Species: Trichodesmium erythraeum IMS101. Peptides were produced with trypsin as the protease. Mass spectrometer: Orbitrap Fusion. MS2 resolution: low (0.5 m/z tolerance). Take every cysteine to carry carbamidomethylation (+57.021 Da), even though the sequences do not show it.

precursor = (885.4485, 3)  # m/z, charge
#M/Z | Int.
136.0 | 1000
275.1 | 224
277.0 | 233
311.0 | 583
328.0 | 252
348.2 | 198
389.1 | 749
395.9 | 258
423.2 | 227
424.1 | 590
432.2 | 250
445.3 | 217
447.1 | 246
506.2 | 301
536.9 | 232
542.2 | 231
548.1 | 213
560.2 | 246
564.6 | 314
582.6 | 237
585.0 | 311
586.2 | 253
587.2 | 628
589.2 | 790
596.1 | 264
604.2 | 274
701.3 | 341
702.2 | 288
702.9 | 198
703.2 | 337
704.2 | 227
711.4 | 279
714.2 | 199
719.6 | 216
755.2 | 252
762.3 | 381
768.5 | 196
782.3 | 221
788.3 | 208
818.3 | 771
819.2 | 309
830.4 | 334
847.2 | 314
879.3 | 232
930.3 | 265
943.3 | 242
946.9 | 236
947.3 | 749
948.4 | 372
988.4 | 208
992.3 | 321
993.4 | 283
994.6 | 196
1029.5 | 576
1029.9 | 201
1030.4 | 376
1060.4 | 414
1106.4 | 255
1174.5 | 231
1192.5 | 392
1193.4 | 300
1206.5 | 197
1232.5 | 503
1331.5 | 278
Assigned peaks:
y2 +QK: 275.1
y3 +N: 389.1
y5 +SI: 589.2
y6 +D: 704.2
y7 +N: 818.3
y8 +E: 947.3
y9 +L: 1060.4
y11 +TA: 1232.5
y12 +V: 1331.5
b3 +QAQ: 328.0
b5 +LY: 604.2
b7 +DQ: 847.2
b13^2: 762.3
y8-NH3: 930.3
b3-NH3: 311.0
b4-H2O: 423.2
b5-NH3: 587.2
b8-NH3: 943.3
b10-H2O: 1192.5
b12-H2O^2: 702.9
b4-NH3 or b7^2: 424.1
imm Y: 136.0
y7 isotope: 819.2
y8 isotope: 948.4
b10-H2O isotope: 1193.4
First choice: QAQLYDQLSYLVTALENDSINQK (0.99)
Precursor error: +0.1 ppm
Matched intensity: 52%
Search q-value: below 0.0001
From protein: Uncharacterized protein (Tery_3250, Q10ZG0)
Neutral mass: 2653.324 Da